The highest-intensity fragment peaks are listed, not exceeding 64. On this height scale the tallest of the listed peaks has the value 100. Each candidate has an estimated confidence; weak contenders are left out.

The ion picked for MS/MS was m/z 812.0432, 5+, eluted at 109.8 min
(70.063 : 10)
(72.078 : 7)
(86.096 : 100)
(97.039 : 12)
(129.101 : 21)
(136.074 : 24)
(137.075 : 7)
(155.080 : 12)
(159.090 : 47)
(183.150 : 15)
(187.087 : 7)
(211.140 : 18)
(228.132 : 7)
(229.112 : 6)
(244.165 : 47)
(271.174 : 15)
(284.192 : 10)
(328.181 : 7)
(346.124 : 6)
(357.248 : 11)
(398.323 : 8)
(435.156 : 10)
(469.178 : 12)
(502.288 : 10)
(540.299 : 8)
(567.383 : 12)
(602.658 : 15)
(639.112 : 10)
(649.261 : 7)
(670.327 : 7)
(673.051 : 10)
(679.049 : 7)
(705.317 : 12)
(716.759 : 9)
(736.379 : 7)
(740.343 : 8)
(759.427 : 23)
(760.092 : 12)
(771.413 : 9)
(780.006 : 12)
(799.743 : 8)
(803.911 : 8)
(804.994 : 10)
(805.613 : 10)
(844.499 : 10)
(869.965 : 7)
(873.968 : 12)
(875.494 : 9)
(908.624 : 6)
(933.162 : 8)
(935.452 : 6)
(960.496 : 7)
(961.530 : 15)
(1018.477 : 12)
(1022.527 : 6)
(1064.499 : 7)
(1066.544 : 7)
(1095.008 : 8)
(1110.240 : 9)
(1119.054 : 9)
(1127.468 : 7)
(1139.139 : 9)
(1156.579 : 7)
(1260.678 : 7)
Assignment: K[Carbamyl]VPVLVHHDKPLAESQVILEYIDETWENYPILPK
Certainty: 35%
Observed mass: 4055.180 Da
Fragment ions:
244.165,y2
357.248,y3
567.383,y5
284.192,y5^2
844.499,y7
1260.678,y10
271.174,b2
759.427,b20^3
129.101,y1-H2O
228.132,int. QV
346.124,int. DET
70.063,immonium P
72.078,immonium V
86.096,immonium L/I
136.074,immonium Y
159.090,immonium W

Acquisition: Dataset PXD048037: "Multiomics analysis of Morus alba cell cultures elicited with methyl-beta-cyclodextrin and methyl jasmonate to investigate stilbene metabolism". Material from Morus alba was analysed. Lyophilized cells washed, phenol protein extraction, methanol/ammonium acetate precipitation, trypsin digestion, C18 cleanup; Agilent 1290 UHPLC with AdvanceBio Peptide mapping column, 3-40% ACN gradient, 6550 iFunnel Q-TOF, Auto MS/MS top 20, label-free. Conditions of this sample: material: suspension culture cells; extract: total protein, phenol extraction, tryptic digest; time: 72 h. Proteins were proteolysed with trypsin. Fragmentation: CID; instrument: 6550 iFunnel Q-TOF LC/MS.